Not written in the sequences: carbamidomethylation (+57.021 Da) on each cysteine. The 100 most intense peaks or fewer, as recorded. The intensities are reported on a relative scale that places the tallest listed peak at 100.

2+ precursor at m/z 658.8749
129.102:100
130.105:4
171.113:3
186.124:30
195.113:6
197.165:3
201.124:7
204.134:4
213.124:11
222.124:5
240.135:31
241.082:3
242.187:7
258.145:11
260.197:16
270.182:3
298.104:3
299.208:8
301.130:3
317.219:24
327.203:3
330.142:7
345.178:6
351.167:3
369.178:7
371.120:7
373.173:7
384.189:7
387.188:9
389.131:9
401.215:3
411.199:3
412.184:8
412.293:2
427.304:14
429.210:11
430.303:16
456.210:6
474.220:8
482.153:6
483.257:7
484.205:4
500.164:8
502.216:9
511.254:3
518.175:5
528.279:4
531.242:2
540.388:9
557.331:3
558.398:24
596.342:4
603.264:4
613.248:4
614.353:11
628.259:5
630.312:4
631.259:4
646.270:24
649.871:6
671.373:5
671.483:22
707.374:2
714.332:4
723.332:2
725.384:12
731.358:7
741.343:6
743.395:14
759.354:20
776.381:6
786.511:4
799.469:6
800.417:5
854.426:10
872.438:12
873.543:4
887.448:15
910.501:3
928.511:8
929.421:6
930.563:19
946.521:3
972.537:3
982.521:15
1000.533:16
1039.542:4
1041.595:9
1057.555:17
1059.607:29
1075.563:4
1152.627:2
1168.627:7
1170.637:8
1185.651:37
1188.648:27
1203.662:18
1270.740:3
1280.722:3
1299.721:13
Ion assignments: b11+ 1185.651, b2-H2O+ 240.135, internal-GK 186.124, y10+ 1059.607, y11+ 1188.648, y3+ 317.219, b6+ 646.270, y5+ 558.398, y6+ 671.483, b7+ 759.354, y9+ 930.563, b10+ 1057.555, y2+ 260.197, y4+ 430.303, b9+ 1000.533, b9-H2O+ 982.521, b8+ 887.448, internal-KLGK 427.304, b2+ 258.145, b3+ 387.188, y10-H2O+ 1041.595, internal-EGSD 389.131, y11-H2O+ 1170.637, y3-H2O+ 299.208, b11-NH3+ 1168.627, b3-H2O+ 369.178, a7+ 731.358, y2-H2O+ 242.187, internal-GSDI 373.173, precursor-H2O++ 649.871, b7-H2O+ 741.343, b6-H2O+ 628.259, y7+ 786.511, y8+ 873.543, b10-H2O+ 1039.542, a9+ 972.537, internal-LG 171.113, y4-H2O+ 412.293, b5+ 531.242
Leading candidate: KEEGSDIKLGKL [confident, 99%]
Elemental formula: C57H101N15O20; Monoisotopic mass: 1315.7347 Da; Precursor error: +0.4 ppm; Bond coverage: 11 of 11; Source protein: Protein disulfide-isomerase 2 (pdi-2, Q17770); Species: Caenorhabditis elegans

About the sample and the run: Source organism: Caenorhabditis elegans. The sample: strain: syp-4::ha(ie29); gfp::cosa-1(meIs8); genotype: HA-tagged SYP-4, GFP-tagged COSA-1; material: meiotic nuclei from germline; time: young adult (48 hours after L1); medium: peptone-enriched nematode growth medium with E. coli OP50; treatment: bait: anti-HA antibody (SYP-4::HA); extract: anti-HA immunoprecipitation, in-gel digestion. The sample was digested using chymotrypsin.